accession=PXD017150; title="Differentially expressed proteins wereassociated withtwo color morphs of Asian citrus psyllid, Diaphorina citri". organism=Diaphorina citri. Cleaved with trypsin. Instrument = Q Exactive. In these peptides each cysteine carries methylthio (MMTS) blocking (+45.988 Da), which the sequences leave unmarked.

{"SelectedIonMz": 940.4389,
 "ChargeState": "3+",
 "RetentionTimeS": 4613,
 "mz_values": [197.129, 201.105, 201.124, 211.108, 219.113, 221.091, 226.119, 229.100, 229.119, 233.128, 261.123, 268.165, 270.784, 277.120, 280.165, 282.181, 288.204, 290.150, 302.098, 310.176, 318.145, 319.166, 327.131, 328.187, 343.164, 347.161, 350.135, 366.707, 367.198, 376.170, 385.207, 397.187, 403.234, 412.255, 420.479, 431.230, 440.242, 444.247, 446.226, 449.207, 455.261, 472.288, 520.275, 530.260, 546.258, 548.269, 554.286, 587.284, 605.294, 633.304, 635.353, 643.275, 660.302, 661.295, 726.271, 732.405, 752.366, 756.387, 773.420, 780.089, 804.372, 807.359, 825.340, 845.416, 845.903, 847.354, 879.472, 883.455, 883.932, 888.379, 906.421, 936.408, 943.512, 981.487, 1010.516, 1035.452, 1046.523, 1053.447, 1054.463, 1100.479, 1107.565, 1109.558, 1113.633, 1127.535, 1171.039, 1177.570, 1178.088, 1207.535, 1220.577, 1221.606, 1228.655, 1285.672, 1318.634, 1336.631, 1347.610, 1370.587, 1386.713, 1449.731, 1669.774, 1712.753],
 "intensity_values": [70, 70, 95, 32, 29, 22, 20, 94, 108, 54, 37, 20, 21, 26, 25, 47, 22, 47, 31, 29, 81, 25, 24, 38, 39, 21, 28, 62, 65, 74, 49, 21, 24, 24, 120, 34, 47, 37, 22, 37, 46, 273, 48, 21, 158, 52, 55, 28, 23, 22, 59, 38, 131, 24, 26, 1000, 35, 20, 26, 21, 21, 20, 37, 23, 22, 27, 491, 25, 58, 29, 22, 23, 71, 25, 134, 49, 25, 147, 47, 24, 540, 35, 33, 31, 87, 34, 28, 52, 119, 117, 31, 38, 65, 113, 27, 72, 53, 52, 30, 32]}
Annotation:
732.405 → y6
1107.565 → y9
879.472 → y7
472.288 → y4
546.258 → int(PGYID)
1053.447 → b10
1010.516 → y8
660.302 → y11-NH3^2
1221.606 → y10
1336.631 → y11
229.119 → b2
201.124 → a2
229.100 → int(PM)
318.145 → int(PGY)
376.170 → int(PMF)
1370.587 → b13
201.105 → int(PM-CO)
1318.634 → y11-H2O
367.198 → b4-H2O
366.707 → y6^2
635.353 → y5
883.932 → y15^2
554.286 → y9^2
233.128 → int(PY-CO)
1207.535 → b12
548.269 → b5
1449.731 → y12
1035.452 → b10-H2O
385.207 → b4
520.275 → a5
440.242 → y7^2
455.261 → y4-NH3
343.164 → int(IDN)
328.187 → b3
261.123 → int(PY)
752.366 → b7
431.230 → y7-H2O^2
1712.753 → b16
211.108 → b2-H2O
1127.535 → y20-H2O^2
302.098 → int(N(deam)GE)
1669.774 → y14
310.176 → b3-H2O
587.284 → b6-H2O
327.131 → int(DNP)
605.294 → b6
221.091 → int(GY)
288.204 → y2
530.260 → b5-H2O
Hits:
- EVVGYGFN(deam)GEPGYIDNPMFPYPSIR, 95%
Mods: deamidation on N8
Chemical formula: C131H183N29O39S
Matched intensity: 74%
Bonds covered: 19 of 24
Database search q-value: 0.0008
Observed mass: 2818.295 Da